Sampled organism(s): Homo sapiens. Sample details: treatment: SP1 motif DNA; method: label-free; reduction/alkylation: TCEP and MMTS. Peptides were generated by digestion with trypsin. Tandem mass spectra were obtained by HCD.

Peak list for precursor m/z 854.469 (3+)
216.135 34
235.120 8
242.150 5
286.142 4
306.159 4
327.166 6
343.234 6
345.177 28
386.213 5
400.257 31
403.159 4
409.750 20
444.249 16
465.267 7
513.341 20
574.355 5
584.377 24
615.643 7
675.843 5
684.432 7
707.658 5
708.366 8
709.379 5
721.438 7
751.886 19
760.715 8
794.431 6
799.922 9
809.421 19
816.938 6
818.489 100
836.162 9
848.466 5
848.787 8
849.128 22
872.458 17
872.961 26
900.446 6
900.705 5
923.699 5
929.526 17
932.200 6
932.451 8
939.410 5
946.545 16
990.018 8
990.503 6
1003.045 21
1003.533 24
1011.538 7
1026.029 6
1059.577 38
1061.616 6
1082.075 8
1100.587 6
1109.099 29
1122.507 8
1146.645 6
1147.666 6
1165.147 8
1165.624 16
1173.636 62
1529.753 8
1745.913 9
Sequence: SKEVINRPFTNESLQPHALGPVK
Est. probability: 0.99
Close rivals: -
Mods: none
Chemical formula: C114H185N33O34
Theoretical neutral mass: 2560.3762 Da
Intensity explained: 67%
Bond coverage: 13 of 22
Neutral mass: 2560.385 Da
Residues whose order the peaks leave open: S1-K2, N6-E12, P21-K23
Labelled peaks: y(3) 343.234 | y(4) 400.257 | y(5) 513.341 | y(6) 584.377 | y(7) 721.438 | y(8) 818.489 | y(8)++ 409.750 | y(9) 946.545 | y(18)++ 1003.045 | y(19)++ 1059.577 | y(21)++ 1173.636 | b(2) 216.135 | b(3) 345.177 | b(4) 444.249 | b(12)++ 708.366 | b(13)++ 751.886 | b(15)++ 872.458 | y(9)-NH3 929.526 | y(9)-NH3++ 465.267 | y(20)-NH3++ 1100.587 | b(3)-H2O 327.166 | b(14)-NH3++ 799.922 | precursor-H2O+++ 848.466 | precursor-NH3+++ 848.787 | internal-PH 235.120 | internal-LQ 242.150 | internal-PHA 306.159 | precursor-NH3+++ M+1 849.128 | b(15)++ M+1 872.961